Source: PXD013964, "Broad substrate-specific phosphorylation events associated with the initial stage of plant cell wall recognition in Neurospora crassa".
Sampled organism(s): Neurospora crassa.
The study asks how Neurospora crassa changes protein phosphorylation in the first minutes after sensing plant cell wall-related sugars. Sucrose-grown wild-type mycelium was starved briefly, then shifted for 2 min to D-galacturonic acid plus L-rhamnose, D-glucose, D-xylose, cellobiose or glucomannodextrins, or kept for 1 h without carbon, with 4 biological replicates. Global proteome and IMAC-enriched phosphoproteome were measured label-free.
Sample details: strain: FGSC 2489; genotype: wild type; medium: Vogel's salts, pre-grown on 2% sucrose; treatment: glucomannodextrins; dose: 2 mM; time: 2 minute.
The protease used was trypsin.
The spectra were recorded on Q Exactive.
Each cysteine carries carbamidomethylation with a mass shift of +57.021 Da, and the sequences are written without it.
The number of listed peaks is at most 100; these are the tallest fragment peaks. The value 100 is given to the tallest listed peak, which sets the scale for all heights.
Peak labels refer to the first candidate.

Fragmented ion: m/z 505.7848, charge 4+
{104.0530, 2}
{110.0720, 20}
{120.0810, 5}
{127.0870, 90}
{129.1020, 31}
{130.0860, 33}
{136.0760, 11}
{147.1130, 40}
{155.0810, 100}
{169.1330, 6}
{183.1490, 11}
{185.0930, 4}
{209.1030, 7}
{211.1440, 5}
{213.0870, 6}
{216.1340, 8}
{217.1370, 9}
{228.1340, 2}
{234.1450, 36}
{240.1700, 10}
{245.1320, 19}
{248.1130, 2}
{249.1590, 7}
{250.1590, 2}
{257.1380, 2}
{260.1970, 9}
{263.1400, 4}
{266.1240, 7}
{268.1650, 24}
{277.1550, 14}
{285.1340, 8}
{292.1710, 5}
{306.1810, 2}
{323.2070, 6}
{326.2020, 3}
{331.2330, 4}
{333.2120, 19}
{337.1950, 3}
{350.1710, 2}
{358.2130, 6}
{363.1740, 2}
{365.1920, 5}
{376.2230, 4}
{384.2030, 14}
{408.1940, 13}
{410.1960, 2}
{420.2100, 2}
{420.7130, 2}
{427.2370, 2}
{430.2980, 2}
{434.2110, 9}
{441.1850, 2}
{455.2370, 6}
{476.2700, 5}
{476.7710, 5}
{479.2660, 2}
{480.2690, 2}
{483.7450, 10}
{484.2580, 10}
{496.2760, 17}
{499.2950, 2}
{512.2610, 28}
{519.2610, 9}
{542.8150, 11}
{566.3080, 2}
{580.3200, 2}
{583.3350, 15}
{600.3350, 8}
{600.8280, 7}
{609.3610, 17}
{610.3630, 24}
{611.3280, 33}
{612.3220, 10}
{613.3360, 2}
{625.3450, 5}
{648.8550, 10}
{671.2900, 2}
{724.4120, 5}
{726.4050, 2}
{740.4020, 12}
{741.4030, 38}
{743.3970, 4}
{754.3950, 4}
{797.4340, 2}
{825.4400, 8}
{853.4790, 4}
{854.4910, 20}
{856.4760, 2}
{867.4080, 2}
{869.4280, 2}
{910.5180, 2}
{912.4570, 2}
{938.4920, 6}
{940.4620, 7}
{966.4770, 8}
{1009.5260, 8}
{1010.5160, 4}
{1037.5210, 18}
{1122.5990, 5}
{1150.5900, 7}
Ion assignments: 147.1130 = y1, 260.1970 = y2, 331.2330 = y3, 430.2980 = y4, 542.8150 = y10^2, 600.3350 = y11^2, 648.8550 = y12^2, 384.2030 = b3, 455.2370 = b4, 512.2610 = b5, 611.3280 = b6, 724.4120 = b7, 625.3450 = b18^3, 129.1020 = y1-18, 130.0860 = y1-17, 583.3350 = a6, 228.1340 = internal AGV, 266.1240 = internal HAG, 365.1920 = internal HAGV, 671.2900 = internal PDGNMR, 104.0530 = imm M, 110.0720 = imm H, 120.0810 = imm F
Candidate: VFHAGVLPDGNMRPVVAIK
Match probability: 99%
Elemental formula: C92H150N26O23S; Theoretical neutral mass: 2019.1088 Da; Backbone bonds with an ion: 11 of 18; From protein: CENP-V/GFA domain-containing protein (NCU06301, Q7SAC9); Protein positions: 92-110; Taxon: Neurospora crassa; Neutral mass: 2019.110 Da